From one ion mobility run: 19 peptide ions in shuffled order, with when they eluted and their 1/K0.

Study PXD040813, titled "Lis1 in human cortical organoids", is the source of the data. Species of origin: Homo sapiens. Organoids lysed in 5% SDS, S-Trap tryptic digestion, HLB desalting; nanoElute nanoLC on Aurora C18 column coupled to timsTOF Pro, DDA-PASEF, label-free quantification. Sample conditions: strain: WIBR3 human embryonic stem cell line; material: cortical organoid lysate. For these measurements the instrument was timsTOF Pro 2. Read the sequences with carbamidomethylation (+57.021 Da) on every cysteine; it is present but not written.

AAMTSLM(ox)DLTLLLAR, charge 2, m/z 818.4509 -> 1/K0 1.078, RT 87.5 min
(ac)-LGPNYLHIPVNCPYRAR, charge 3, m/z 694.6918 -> 1/K0 0.917, RT 48.7 min
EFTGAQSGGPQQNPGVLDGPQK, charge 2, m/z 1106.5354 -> 1/K0 1.144, RT 36.3 min
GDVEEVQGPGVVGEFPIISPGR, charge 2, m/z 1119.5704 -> 1/K0 1.169, RT 70.2 min
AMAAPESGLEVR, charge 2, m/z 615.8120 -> 1/K0 0.877, RT 32.9 min
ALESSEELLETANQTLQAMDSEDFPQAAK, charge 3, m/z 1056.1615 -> 1/K0 1.017, RT 91.2 min
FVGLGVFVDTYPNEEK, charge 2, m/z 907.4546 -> 1/K0 1.098, RT 69.2 min
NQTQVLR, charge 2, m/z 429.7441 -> 1/K0 0.760, RT 7.8 min
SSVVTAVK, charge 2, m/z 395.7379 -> 1/K0 0.715, RT 10.6 min
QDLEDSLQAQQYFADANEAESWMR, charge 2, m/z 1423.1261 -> 1/K0 1.309, RT 78.6 min
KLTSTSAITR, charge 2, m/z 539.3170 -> 1/K0 0.856, RT 9.3 min
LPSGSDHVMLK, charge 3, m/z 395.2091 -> 1/K0 0.714, RT 22.2 min
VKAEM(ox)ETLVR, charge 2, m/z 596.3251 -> 1/K0 0.900, RT 12.3 min
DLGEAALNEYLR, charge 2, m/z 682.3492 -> 1/K0 0.958, RT 61.0 min
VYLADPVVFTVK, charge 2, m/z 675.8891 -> 1/K0 0.944, RT 64.1 min
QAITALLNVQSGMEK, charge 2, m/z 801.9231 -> 1/K0 1.014, RT 58.2 min
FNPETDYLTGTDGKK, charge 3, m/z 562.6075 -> 1/K0 0.800, RT 35.0 min
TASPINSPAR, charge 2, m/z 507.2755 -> 1/K0 0.788, RT 12.7 min
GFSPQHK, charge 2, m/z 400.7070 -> 1/K0 0.717, RT 0.0 min